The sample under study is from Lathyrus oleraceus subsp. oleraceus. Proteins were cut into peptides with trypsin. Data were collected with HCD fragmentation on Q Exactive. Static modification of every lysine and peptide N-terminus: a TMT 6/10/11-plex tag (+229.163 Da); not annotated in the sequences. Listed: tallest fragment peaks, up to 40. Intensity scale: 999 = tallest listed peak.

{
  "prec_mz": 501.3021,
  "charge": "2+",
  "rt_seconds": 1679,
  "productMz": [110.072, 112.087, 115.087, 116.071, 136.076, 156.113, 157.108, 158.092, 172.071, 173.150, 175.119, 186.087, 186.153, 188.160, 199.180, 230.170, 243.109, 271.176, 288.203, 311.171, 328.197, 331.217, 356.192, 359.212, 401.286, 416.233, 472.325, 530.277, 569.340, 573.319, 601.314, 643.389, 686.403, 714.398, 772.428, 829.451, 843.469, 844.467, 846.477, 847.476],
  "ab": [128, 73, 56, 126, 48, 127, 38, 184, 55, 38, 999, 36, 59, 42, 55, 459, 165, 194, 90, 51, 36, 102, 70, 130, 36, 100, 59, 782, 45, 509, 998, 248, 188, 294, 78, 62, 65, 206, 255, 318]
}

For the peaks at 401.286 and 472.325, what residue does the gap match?
It works out to 71.039, which fits alanine (A) (residue mass 71.037).

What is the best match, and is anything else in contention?
EGNAIIR
Assignment confidence: 99%
Competing matches: n/a

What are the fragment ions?
175.119 [y(1)], 288.203 [y(2)], 401.286 [y(3)], 472.325 [y(4)], 643.389 [y(6)], 359.212 [b(1)], 416.233 [b(2)], 530.277 [b(3)], 601.314 [b(4)], 714.398 [b(5)], 157.108 [y(1)-H2O], 158.092 [y(1)-NH3], 271.176 [y(2)-NH3], 569.340 [y(5)-NH3], 331.217 [a(1)], 573.319 [a(4)], 686.403 [a(5)], 172.071 [GN internal], 186.087 [NA internal], 243.109 [GNA internal], 356.192 [GNAI internal], 112.087 [imm(R-NH3)], 230.170 [whole tag]

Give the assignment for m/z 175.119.
m/z 175.119 = y(1); the last residue (R), charge 1+.